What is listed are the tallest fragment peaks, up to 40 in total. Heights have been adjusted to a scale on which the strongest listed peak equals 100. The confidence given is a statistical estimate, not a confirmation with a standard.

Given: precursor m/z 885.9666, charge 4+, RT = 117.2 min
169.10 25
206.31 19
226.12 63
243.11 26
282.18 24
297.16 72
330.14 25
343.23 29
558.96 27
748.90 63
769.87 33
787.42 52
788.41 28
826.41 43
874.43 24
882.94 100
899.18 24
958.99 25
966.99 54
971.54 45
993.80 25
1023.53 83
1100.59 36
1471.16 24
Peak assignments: 343.23: y3, 787.42: y7, 971.54: y9, 1100.59: y10, 769.87: b14^2+, 826.41: b15^2+, 882.94: b16^2+, 966.99: b18^2+, 1023.53: b19^2+, 874.43: b16-17^2+, 169.10: internal PA, 226.12: internal PQ, 243.11: internal NQ, 282.18: internal LPA, 297.16: internal PQA, 330.14: internal SNQ
Interpretation: KESSNVVHDVSNQNLLPAIPQAVEAIVDTEPVK (strong)
Mods: none
Share of listed intensity explained: 76%
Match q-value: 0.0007

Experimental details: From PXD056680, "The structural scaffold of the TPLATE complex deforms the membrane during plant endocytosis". Taxon: Arabidopsis thaliana. Purified TPLATE complex crosslinked with DSSO in solution, reduced, alkylated, Trypsin/LysC digested; nanoLC on 50 cm μPAC C18 column, Orbitrap Fusion Lumos data-dependent acquisition with stepped HCD. The proteins had been digested by trypsin.